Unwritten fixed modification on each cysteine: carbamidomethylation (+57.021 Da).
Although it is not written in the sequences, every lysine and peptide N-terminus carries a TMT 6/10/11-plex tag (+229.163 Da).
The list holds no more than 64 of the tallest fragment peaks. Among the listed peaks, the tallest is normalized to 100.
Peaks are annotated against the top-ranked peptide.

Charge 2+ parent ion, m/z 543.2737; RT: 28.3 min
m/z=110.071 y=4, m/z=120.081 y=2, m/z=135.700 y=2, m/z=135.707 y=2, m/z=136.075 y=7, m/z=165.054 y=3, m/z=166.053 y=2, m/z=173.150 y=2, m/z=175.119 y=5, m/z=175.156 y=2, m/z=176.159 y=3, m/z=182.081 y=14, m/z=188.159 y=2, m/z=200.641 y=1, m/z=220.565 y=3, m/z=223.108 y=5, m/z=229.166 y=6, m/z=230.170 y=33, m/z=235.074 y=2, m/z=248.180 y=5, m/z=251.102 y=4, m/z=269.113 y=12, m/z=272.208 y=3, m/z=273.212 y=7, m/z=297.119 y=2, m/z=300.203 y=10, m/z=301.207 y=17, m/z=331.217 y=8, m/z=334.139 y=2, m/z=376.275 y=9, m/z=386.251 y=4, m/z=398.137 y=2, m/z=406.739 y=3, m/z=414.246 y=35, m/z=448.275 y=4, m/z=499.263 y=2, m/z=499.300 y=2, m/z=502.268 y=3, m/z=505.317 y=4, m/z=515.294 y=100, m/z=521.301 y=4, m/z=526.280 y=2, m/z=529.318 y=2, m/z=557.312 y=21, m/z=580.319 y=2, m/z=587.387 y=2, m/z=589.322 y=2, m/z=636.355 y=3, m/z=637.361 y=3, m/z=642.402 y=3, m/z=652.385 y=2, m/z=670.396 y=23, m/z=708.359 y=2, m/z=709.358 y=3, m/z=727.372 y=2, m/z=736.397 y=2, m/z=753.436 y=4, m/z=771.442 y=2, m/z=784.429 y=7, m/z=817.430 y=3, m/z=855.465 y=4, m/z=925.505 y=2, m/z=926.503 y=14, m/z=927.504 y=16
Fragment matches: 136.08 Imm-Y | 182.08 y1 | 230.17 intact tag | 251.10 y2-H2O | 269.11 y2 | 331.22 b1 | 398.14 y3-H2O | 529.32 a3 | 557.31 b3 | 642.40 a4 | 652.39 b4-H2O | 670.40 b4 | 753.44 b5-CH4SO | 817.43 b5
Candidate sequences:
1. TPELM[+15.9949]SY [0.99]
PTMs: oxidation on M5; Calculated monoisotopic mass: 1084.5314 Da; Precursor mass error: +1.4 ppm; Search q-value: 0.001; Observed mass: 1084.533 Da; Cleavage: one end was not made by the enzyme

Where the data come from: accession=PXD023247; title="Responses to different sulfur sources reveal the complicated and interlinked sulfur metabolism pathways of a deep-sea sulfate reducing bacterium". In terms of species, the sample is from Oceanidesulfovibrio marinus. Recorded for this sample: run type: fraction series; strain: CS1; material: cells. Digest: trypsin. Instrument: Q Exactive Plus, HCD.